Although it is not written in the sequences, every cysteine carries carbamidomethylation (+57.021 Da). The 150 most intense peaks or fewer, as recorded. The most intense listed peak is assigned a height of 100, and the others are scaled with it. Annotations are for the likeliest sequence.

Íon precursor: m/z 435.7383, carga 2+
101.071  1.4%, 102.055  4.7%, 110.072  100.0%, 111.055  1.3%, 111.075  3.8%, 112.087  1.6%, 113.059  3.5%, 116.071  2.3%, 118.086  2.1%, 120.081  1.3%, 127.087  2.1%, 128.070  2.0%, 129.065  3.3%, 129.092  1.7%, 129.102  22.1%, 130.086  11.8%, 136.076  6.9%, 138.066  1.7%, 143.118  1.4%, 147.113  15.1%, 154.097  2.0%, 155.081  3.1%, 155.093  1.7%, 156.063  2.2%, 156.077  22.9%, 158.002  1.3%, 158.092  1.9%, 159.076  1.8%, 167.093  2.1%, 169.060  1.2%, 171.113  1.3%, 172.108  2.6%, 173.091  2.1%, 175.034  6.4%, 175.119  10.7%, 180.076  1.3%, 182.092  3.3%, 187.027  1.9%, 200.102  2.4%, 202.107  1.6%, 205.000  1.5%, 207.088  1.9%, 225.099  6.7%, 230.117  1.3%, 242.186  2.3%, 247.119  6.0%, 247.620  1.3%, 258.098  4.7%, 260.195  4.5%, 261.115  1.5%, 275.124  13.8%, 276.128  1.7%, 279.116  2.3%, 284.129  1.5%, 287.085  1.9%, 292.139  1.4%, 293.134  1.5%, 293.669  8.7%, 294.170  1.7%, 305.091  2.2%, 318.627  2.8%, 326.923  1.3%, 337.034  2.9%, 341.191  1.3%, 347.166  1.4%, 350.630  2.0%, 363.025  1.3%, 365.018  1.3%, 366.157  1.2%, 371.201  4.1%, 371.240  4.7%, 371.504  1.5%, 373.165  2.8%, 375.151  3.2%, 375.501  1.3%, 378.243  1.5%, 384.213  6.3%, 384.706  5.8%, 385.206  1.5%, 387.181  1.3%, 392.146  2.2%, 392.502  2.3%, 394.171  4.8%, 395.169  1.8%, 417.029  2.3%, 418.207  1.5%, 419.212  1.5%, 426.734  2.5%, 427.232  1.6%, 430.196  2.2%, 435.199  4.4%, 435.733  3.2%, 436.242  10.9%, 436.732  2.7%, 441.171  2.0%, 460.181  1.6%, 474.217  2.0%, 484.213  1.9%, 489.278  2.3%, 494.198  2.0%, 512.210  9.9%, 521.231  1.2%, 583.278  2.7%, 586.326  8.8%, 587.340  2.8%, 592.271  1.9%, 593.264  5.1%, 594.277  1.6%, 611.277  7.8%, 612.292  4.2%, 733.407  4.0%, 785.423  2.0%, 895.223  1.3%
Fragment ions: 147.113 -> y1, 260.195 -> y2, 733.407 -> y7, 225.099 -> b2, 441.171 -> b4, 512.210 -> b5, 611.277 -> b6, 129.102 -> y1-H2O, 130.086 -> y1-NH3, 242.186 -> y2-H2O, 207.088 -> b2-H2O, 494.198 -> b5-H2O, 593.264 -> b6-H2O, 484.213 -> a5, 583.278 -> a6, 426.734 -> precursor-H2O++, 375.151 -> int. SSEA, 102.055 -> immonium E, 110.072 -> immonium H, 111.075 -> immonium H isotope, 427.232 -> precursor-H2O++ isotope
Candidate sequences: {"HSSEAVLK": 0.98}
Mods: none
Elemental formula: C37H63N11O13
Error: +1.6 ppm
Intensity explained: 44%
Residues whose order the peaks leave open: S3-E4

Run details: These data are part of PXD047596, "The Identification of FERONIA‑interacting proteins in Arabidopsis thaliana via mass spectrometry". Sampled organism(s): Arabidopsis thaliana. Proteolytic enzyme: trypsin. Acquired on Q Exactive HF-X with HCD.